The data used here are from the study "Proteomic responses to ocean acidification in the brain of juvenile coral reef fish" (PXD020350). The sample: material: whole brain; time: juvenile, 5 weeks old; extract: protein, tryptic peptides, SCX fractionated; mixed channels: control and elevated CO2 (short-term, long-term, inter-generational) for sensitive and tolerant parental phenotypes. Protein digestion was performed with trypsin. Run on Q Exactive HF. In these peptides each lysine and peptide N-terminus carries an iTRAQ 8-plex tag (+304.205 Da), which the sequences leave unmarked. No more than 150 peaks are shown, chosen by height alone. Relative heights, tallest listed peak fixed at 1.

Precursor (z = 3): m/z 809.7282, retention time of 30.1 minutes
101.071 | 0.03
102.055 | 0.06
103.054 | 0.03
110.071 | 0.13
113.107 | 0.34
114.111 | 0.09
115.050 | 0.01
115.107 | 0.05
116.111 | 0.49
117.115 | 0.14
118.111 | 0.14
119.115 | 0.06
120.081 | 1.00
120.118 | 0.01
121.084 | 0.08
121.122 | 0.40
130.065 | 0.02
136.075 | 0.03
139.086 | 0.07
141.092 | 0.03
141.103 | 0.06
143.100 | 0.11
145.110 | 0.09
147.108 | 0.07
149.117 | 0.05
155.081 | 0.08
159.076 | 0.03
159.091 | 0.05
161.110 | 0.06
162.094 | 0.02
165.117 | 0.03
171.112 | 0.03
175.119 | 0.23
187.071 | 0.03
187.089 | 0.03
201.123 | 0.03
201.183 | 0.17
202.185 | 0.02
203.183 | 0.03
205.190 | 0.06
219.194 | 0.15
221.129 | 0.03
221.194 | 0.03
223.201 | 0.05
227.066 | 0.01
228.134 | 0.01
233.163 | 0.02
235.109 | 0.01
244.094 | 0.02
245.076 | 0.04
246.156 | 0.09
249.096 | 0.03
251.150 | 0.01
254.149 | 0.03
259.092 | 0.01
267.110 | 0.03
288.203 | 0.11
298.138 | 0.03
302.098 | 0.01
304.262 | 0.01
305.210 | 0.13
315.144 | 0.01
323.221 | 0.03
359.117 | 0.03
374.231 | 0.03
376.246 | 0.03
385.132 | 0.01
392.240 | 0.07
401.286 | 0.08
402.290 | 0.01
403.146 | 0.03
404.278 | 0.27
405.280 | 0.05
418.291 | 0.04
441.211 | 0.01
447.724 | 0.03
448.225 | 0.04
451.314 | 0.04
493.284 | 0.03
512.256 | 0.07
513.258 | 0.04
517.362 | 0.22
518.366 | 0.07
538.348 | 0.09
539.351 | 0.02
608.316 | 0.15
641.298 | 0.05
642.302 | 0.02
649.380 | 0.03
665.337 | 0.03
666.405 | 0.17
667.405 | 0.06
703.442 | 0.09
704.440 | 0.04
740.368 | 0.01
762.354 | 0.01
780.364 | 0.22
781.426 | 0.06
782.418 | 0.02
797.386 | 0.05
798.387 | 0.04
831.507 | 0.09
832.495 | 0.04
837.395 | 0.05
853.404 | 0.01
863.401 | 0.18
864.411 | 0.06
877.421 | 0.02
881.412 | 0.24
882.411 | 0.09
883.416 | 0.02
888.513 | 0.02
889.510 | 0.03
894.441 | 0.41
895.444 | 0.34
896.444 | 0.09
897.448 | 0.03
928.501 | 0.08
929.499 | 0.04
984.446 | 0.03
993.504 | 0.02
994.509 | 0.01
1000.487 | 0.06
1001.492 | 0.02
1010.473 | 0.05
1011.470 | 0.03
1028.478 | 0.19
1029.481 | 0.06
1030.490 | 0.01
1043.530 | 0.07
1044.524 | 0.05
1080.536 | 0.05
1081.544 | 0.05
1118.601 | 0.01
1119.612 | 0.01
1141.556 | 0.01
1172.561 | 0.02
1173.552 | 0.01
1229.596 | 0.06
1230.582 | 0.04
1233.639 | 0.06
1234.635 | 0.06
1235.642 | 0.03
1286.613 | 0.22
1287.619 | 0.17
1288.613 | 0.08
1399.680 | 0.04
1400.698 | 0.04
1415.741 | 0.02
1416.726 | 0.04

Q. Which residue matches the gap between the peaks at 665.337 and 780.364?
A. Gap of 115.027 observed, consistent with residue mass 115.027 for aspartate (D).

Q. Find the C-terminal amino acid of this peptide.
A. That is arginine (R).

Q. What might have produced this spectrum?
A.
1. STN[Deamidated]GDTFLGGEDFDQHLLR [99%]

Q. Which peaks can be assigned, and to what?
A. Imm-Q = 101.071 | Imm-E = 102.055 | Imm-H = 110.071 | tag reporter = 113.107 | tag reporter = 114.111 | tag reporter = 115.107 | tag reporter = 116.111 | tag reporter = 117.115 | tag reporter = 118.111 | tag reporter = 119.115 | tag reporter = 120.118 | tag reporter = 121.122 | y1 = 175.119 | internal LGG = 228.134 | internal GGE = 244.094 | y2 = 288.203 | internal GED = 302.098 | intact tag = 305.210 | internal GGED = 359.117 | b1 = 392.240 | y3 = 401.286 | y3 isotope = 402.290 | b2 = 493.284 | y4 = 538.348 | y4 isotope = 539.351 | b3 = 608.316 | y5-NH3 = 649.380 | b4 = 665.337 | y5 = 666.405 | y5 isotope = 667.405 | b5-H2O = 762.354 | b5 = 780.364 | y6 = 781.426 | b6-H2O = 863.401 | b6-H2O isotope = 864.411 | b6 = 881.412 | b6 isotope = 882.411 | b6 2nd isotope = 883.416 | y7 = 928.501 | y7 isotope = 929.499 | a7 = 1000.487 | a7 isotope = 1001.492 | b7-H2O = 1010.473 | b7-H2O isotope = 1011.470 | b7 = 1028.478 | b7 isotope = 1029.481 | b7 2nd isotope = 1030.490 | y8 = 1043.530 | b8 = 1141.556 | y9 = 1172.561 | y10 = 1229.596 | y11 = 1286.613 | y11 isotope = 1287.619 | y11 2nd isotope = 1288.613 | y12 = 1399.680

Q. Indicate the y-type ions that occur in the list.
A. y1, y2, y3, y4, y5, y6, y7, y8, y9, y10, y11 and y12.

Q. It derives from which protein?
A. Heat shock protein 9 (A0A3Q1F587), residues 209 to 227.

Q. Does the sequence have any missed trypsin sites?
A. No missed sites.